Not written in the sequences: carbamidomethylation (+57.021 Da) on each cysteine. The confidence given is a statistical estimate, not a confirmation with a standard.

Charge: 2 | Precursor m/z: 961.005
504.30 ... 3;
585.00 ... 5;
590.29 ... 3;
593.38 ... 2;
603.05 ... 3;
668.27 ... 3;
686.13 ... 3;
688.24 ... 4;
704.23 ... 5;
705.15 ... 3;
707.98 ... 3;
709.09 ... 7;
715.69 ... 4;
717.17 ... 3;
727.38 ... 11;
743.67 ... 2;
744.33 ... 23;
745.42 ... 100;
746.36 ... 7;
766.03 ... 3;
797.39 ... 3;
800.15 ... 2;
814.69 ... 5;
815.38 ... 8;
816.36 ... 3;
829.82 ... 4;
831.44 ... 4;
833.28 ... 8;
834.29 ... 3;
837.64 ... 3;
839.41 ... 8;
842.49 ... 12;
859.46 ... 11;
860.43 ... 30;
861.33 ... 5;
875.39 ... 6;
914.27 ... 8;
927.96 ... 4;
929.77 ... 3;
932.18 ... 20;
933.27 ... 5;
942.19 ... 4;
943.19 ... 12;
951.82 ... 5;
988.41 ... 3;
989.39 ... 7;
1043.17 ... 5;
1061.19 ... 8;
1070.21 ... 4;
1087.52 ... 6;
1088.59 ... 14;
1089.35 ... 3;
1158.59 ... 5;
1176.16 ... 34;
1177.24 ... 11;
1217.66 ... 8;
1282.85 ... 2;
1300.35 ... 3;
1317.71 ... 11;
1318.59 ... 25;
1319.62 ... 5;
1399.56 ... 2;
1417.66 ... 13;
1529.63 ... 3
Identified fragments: [(688.24, "b7"), (745.42, "b8"), (859.46, "b9"), (1217.66, "b13"), (1318.59, "b14"), (1158.59, "y11-H2O"), (727.38, "b8-H2O"), (842.49, "b9-NH3"), (1088.59, "a12"), (746.36, "b8 isotope"), (1319.62, "b14 isotope")]
Candidate peptides:
- SKVNAGMGNSGITTELTLK | 40%
- RSYLTPVRDEEAESLR | 10%
- something unlisted | 50%
Precursor neutral mass: 1919.995 Da

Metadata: This one is from Homo sapiens. Sample details: material: cultured cells; health: colorectal cancer; mixed cell lines: SW480 (non-metastatic) and SW620 (metastatic). enzyme=trypsin. The measurements were made on LTQ Orbitrap Velos. Fragment masses are of low resolution, good to about 0.5 m/z.